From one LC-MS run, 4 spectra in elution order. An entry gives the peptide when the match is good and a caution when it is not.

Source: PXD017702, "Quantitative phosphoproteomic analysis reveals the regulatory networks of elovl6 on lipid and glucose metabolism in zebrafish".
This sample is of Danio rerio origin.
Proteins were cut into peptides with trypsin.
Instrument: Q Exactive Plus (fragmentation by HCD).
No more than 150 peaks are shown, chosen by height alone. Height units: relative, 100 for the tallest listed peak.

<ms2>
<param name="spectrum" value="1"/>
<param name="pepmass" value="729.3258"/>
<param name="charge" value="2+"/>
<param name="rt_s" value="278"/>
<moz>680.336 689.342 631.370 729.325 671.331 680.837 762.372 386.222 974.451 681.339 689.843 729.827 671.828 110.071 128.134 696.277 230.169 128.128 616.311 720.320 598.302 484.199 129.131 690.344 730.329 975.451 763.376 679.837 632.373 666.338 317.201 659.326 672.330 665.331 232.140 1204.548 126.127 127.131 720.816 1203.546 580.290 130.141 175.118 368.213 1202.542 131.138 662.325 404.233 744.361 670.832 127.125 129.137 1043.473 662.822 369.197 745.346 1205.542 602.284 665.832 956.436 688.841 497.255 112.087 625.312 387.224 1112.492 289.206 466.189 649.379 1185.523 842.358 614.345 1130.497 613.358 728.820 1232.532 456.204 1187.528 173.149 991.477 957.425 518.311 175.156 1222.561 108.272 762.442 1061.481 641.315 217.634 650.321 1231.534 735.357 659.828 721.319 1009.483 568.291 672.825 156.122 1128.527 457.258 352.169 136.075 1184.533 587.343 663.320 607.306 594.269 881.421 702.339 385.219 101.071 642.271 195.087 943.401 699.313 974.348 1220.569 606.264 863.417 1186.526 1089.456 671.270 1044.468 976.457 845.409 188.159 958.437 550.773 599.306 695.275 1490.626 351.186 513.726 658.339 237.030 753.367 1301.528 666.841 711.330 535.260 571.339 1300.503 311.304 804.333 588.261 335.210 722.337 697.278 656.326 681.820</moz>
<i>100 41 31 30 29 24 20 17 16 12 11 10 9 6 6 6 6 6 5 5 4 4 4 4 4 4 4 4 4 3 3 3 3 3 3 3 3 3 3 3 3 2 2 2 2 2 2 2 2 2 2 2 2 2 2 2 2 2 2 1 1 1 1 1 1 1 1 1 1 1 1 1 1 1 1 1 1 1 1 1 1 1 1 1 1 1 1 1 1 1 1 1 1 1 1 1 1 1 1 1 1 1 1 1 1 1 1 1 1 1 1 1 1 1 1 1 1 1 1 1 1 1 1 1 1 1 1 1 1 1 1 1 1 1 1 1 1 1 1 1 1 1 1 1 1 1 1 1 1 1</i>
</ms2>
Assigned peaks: 101.071 [Imm-Q] | 110.071 [Imm-H] | 112.087 [Imm-R-NH3] | 126.127 [reporter] | 127.125 [reporter] | 127.131 [reporter] | 128.128 [reporter] | 128.134 [reporter] | 129.131 [reporter] | 129.137 [reporter] | 130.141 [reporter] | 131.138 [reporter] | 175.118 [y1] | 195.087 [int(HG)] | 230.169 [cleaved tag] | 232.140 [y2] | 289.206 [a1] | 317.201 [b1] | 351.186 [y3-H2O] | 352.169 [y3-NH3] | 369.197 [y3] | 386.222 [b2-H3PO4] | 387.224 [b2-H3PO4 13C] | 456.204 [a2] | 466.189 [b2-H2O] | 484.199 [b2] | 497.255 [y4] | 598.302 [b4-H3PO4] | 599.306 [b4-H3PO4 13C] | 606.264 [int(PDHQQ)] | 625.312 [y5] | 642.271 [b9^2+] | 680.336 [precursor-H3PO4^2+] | 680.837 [precursor-H3PO4^2+ 13C] | 681.339 [precursor-H3PO4^2+ 13C2] | 696.277 [b4] | 697.278 [b4 13C] | 720.320 [precursor-H2O^2+] | 720.816 [precursor-H2O^2+ 13C] | 721.319 [precursor-H2O^2+ 13C2] | 729.325 [precursor^2+] | 729.827 [precursor^2+ 13C] | 730.329 [precursor^2+ 13C2] | 735.357 [b5-H3PO4] | 745.346 [y6-NH3] | 762.372 [y6] | 763.376 [y6 13C] | 863.417 [b6-H3PO4] | 956.436 [y8-H2O] | 957.425 [y8-NH3] | 958.437 [y8-NH3 13C] | 974.451 [y8] | 975.451 [y8 13C] | 976.457 [y8 13C2] | 991.477 [b7-H3PO4] | 1043.473 [y9-H3PO4] | 1044.468 [y9-H3PO4 13C] | 1089.456 [b7] | 1128.527 [b8-H3PO4]
Peptide matches: {"[+229.1629]-SS[+79.9663]PDHQQHGR": "secure"}

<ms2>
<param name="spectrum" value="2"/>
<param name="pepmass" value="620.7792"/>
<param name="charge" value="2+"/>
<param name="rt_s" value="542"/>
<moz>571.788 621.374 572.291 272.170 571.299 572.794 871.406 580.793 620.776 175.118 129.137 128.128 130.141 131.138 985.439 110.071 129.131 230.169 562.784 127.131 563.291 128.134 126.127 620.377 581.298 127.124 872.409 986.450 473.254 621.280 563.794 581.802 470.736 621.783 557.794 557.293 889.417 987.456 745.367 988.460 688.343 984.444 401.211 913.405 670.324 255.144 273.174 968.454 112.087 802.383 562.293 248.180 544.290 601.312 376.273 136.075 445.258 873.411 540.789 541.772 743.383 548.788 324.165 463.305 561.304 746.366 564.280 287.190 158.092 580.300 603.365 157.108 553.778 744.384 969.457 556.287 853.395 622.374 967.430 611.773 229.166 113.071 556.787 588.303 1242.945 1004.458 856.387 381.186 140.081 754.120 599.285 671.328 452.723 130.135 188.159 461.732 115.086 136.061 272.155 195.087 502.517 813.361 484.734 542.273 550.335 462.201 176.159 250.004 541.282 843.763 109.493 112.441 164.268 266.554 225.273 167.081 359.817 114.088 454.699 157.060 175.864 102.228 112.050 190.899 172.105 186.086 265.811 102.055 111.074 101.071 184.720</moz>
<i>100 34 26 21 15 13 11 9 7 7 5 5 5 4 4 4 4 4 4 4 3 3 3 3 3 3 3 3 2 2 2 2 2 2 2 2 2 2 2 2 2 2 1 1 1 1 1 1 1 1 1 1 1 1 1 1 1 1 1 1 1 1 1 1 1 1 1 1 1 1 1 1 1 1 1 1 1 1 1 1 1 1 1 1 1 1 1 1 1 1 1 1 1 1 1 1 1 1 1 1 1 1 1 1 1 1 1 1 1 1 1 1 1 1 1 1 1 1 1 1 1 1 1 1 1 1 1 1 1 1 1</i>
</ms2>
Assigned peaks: 102.055 [Imm-E] | 112.087 [Imm-R-NH3] | 126.127 [reporter] | 127.124 [reporter] | 127.131 [reporter] | 128.128 [reporter] | 128.134 [reporter] | 129.131 [reporter] | 129.137 [reporter] | 130.135 [reporter] | 130.141 [reporter] | 131.138 [reporter] | 157.108 [y1-H2O] | 158.092 [y1-NH3] | 175.118 [y1] | 230.169 [cleaved tag] | 255.144 [y2-NH3] | 272.170 [y2] | 273.174 [y2 13C] | 287.190 [b1] | 445.258 [a3] | 473.254 [b3] | 544.290 [b4] | 571.788 [precursor-H3PO4^2+] | 572.291 [precursor-H3PO4^2+ 13C] | 572.794 [precursor-H3PO4^2+ 13C2] | 599.285 [y7-H3PO4] | 601.312 [b5] | 611.773 [precursor-H2O^2+] | 620.776 [precursor^2+] | 621.280 [precursor^2+ 13C] | 621.783 [precursor^2+ 13C2] | 688.343 [b6] | 745.367 [b7] | 746.366 [b7 13C] | 802.383 [b8] | 856.387 [y10-H3PO4] | 871.406 [b9-H3PO4] | 872.409 [b9-H3PO4 13C] | 873.411 [b9-H3PO4 13C2] | 968.454 [b10-H3PO4] | 969.457 [b10-H3PO4 13C]
Peptide matches: {"[+229.1629]-GGEAGSGGS[+79.9663]PR": "secure"}

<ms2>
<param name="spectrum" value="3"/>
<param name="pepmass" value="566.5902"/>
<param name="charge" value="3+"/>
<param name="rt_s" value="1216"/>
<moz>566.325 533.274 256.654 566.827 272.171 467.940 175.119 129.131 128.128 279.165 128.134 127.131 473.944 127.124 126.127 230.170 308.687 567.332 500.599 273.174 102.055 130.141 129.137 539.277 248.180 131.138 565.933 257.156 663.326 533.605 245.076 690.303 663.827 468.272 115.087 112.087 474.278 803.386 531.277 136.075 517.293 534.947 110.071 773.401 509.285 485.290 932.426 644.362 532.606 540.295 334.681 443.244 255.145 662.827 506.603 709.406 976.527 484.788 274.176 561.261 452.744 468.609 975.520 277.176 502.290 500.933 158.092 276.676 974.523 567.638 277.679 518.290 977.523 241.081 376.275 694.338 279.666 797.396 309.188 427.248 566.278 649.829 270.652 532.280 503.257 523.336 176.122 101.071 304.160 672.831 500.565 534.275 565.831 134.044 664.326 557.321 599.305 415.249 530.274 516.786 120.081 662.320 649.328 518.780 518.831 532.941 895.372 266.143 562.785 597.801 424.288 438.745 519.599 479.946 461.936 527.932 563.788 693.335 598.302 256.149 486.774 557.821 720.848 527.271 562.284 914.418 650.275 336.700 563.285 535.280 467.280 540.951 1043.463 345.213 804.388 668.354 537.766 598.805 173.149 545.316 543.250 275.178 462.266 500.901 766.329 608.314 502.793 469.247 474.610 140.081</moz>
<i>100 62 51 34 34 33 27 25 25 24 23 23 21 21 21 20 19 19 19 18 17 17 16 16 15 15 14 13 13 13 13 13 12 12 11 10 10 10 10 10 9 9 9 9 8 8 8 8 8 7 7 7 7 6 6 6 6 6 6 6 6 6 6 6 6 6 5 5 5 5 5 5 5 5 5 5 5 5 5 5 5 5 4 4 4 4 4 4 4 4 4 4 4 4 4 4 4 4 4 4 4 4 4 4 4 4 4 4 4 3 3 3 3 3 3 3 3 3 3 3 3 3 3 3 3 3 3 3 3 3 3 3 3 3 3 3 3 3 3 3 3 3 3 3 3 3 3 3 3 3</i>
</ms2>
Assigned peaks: 101.071 [Imm-Q] | 102.055 [Imm-E] | 112.087 [Imm-R-NH3] | 126.127 [reporter] | 127.124 [reporter] | 127.131 [reporter] | 128.128 [reporter] | 128.134 [reporter] | 129.131 [reporter] | 129.137 [reporter] | 130.141 [reporter] | 131.138 [reporter] | 158.092 [y1-NH3] | 175.119 [y1] | 176.122 [y1 13C] | 230.170 [cleaved tag] | 304.160 [y2] | 443.244 [b3-H3PO4] | 540.295 [b4-H3PO4] | 543.250 [y4-H2O] | 561.261 [y4] | 668.354 [b5-H3PO4] | 690.303 [y5] | 766.329 [b5] | 797.396 [b6-H3PO4] | 803.386 [y6] | 804.388 [y6 13C] | 895.372 [b6] | 914.418 [y7-H2O] | 932.426 [y7] | 1043.463 [y8-NH3]
Peptide matches: {"[+229.1629]-SGS[+79.9663]PQEIEQEER": "favoured", "[+229.1629]-S[+79.9663]GSPQEIEQEER": "outside chance"}
The peaks do not settle the modification site.

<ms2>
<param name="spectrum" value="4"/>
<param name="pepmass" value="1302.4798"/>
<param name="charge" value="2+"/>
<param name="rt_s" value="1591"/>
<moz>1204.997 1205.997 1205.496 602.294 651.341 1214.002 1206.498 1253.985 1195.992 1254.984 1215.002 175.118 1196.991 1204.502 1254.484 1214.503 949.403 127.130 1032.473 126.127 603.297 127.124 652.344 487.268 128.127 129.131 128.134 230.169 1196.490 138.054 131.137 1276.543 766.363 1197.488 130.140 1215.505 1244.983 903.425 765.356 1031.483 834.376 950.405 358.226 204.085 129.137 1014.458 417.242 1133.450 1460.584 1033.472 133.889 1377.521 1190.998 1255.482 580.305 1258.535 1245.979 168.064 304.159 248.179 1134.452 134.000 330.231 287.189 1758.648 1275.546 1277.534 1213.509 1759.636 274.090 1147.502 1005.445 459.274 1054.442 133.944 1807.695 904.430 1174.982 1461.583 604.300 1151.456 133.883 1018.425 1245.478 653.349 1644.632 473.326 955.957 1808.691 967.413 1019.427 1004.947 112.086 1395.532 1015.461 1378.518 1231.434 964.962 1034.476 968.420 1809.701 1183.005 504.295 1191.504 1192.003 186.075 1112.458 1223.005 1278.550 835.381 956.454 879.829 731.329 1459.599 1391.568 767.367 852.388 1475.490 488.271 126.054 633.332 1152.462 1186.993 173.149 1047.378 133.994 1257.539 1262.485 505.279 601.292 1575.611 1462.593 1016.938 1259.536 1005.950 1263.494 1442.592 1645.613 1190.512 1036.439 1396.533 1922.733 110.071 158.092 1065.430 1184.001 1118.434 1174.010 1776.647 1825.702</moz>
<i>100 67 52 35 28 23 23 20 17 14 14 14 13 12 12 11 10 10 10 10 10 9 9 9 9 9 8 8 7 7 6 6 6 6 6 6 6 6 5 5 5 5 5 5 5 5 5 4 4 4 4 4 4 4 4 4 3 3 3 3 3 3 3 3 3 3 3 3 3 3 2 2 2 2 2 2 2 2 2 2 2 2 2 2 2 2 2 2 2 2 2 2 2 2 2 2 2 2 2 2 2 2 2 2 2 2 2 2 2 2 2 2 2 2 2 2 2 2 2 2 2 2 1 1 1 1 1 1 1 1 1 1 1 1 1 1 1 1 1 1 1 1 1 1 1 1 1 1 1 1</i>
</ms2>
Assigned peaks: 110.071 [Imm-H] | 112.086 [Imm-R-NH3] | 126.127 [reporter] | 127.124 [reporter] | 127.130 [reporter] | 128.127 [reporter] | 128.134 [reporter] | 129.131 [reporter] | 129.137 [reporter] | 130.140 [reporter] | 131.137 [reporter] | 158.092 [y1-NH3] | 175.118 [y1] | 230.169 [cleaved tag] | 287.189 [b1] | 304.159 [y2] | 330.231 [a2] | 358.226 [b2] | 417.242 [y3] | 459.274 [a3] | 487.268 [b3] | 488.271 [b3 13C] | 580.305 [y4] | 602.294 [b4] | 603.297 [b4 13C] | 604.300 [b4 13C2] | 633.332 [y5-H2O] | 651.341 [y5] | 652.344 [y5 13C] | 653.349 [y5 13C2] | 765.356 [b5] | 766.363 [y6] | 767.367 [y6 13C] | 834.376 [b6-H3PO4] | 835.381 [b6-H3PO4 13C] | 903.425 [y7] | 904.430 [y7 13C] | 949.403 [b7-H3PO4] | 950.405 [b7-H3PO4 13C] | 1014.458 [y8-NH3] | 1015.461 [y8-NH3 13C] | 1031.483 [y8] | 1047.378 [b7] | 1231.434 [b9-H3PO4] | 1257.539 [y10-H2O] | 1258.535 [y10-NH3] | 1259.536 [y10-NH3 13C] | 1275.546 [y10] | 1459.599 [y12-H3PO4] | 1475.490 [b11-H3PO4]
Peptide matches: {"[+229.1629]-GAEDYS[+79.9663]DS[+79.9663]DEDQHDAYLER": "probable"}